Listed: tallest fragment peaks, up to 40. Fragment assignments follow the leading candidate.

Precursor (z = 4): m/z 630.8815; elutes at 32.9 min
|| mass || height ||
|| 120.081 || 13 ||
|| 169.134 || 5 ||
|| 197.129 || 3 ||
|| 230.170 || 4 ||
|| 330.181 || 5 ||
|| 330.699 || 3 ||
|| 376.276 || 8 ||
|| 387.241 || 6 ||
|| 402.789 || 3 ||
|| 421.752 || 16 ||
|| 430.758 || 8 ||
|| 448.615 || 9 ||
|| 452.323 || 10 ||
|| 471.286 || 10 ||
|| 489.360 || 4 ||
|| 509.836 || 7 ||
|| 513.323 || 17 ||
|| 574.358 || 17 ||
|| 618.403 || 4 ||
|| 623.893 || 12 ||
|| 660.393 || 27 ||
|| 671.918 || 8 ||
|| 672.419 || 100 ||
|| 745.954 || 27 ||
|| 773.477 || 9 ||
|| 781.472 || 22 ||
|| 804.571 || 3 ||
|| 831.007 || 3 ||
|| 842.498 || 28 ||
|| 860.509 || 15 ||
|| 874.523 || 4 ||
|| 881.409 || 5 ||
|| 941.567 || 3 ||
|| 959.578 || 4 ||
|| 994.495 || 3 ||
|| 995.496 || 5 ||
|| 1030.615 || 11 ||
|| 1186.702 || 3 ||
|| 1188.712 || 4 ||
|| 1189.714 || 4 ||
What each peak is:
y1	376.276
y3	804.571
y3 2+	402.789
y4 2+	452.323
y5 2+	509.836
y6 2+	574.358
y7 2+	623.893
y8 2+	672.419
y8 3+	448.615
y9 2+	745.954
y10 2+	781.472
y11 2+	831.007
y12 2+	874.523
b3	513.323
b4	660.393
b5	773.477
b6	860.509
b7	959.578
b8	1030.615
b6-H2O	842.498
b7-H2O	941.567
internal PV-CO	169.134
internal PV	197.129
imm F	120.081
tag ion	230.170
Matches:
- (tmt)-SPVFLSVAFPVEDVAK(tmt)K(tmt) (very strong, 99%)
Modifications: a TMT 6/10/11-plex tag on the N-terminus, a TMT 6/10/11-plex tag on K16 and a TMT 6/10/11-plex tag on K17
Formula: C111[13C]12H197N22[15N]3O30
Error: -0.1 ppm
Backbone bonds with an ion: 13 of 16
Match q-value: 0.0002
Protein match: Isoform 3 of Calcium-binding tyrosine phosphorylation-regulated protein (CABYR, O75952-3)
Organism: Homo sapiens

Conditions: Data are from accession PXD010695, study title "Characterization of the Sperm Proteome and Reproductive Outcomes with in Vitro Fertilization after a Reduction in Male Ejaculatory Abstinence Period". Source organism: Homo sapiens. Sample details: material: sperm from semen; clinical group: normal. Peptides were generated by digestion with trypsin. Mass spectrometer: Orbitrap Fusion. Fragmentation method: HCD.